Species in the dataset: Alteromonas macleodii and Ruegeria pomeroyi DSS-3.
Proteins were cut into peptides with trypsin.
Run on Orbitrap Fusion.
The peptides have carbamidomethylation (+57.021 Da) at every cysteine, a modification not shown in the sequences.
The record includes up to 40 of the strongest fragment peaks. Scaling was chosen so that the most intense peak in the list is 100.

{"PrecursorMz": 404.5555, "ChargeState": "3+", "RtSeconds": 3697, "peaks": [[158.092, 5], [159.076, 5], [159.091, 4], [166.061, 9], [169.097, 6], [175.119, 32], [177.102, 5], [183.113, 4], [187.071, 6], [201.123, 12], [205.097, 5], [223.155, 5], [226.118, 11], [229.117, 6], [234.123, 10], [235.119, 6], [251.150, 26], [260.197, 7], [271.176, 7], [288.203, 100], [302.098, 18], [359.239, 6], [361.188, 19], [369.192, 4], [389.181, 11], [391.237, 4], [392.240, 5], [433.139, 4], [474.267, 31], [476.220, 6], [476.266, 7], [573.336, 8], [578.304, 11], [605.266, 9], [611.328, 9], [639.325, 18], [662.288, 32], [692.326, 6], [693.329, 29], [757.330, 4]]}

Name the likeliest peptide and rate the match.
IHPAGYVADIR
Chance of being right: 99%

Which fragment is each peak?
158.092 -> y1-17 | 159.076 -> internal-AD-28 | 169.097 -> internal-PA | 175.119 -> y1 | 187.071 -> internal-AD | 201.123 -> internal-DI-28 | 223.155 -> a2 | 226.118 -> internal-PAG | 229.117 -> internal-DI | 235.119 -> internal-HP | 251.150 -> b2 | 271.176 -> y2-17 | 288.203 -> y2 | 389.181 -> internal-PAGY | 474.267 -> y4 | 476.266 -> b5 | 573.336 -> y5 | 611.328 -> a6 | 639.325 -> b6

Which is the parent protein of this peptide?
Histone deacetylase family protein (SPO0250, Q5LX39, Ruegeria pomeroyi), residues 55 to 65.